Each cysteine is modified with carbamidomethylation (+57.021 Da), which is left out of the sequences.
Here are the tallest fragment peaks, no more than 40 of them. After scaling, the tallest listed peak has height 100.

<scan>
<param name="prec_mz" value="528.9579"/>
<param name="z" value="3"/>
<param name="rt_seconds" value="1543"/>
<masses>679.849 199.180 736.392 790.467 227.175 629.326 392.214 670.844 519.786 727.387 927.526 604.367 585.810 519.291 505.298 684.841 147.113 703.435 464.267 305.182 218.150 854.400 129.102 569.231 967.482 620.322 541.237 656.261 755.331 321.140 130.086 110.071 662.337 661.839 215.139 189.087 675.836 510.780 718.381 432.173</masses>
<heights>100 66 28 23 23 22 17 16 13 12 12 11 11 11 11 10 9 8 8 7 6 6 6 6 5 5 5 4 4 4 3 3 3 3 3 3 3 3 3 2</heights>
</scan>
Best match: ILTSDQHSVVISSAK
Confidence in the match: secure, 99%
Elemental formula: C68H117N19O24; Theoretical neutral mass: 1583.8519 Da; Precursor mass error: -0.0 ppm; Backbone bonds with an ion: 13 of 14; Neutral mass: 1583.852 Da
Peaks accounted for:
mz,ion
110.071,imm(H)
129.102,y1-H2O
130.086,y1-NH3
147.113,y1
189.087,internal TS
199.180,a2
215.139,internal LT
218.150,y2
227.175,b2
305.182,y3
392.214,y4
432.173,internal TSDQ
464.267,y9++
505.298,y5
519.291,y10-H2O++
519.786,y10-NH3++
585.810,y11++
604.367,y6
620.322,y12-H2O++
629.326,y12++
670.844,y13-H2O++
679.849,y13++
703.435,y7
727.387,y14-H2O++
736.392,y14++
790.467,y8
927.526,y9

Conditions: Recorded for this sample: run type: standard. Fragmentation: HCD. The peptides are synthetic standards.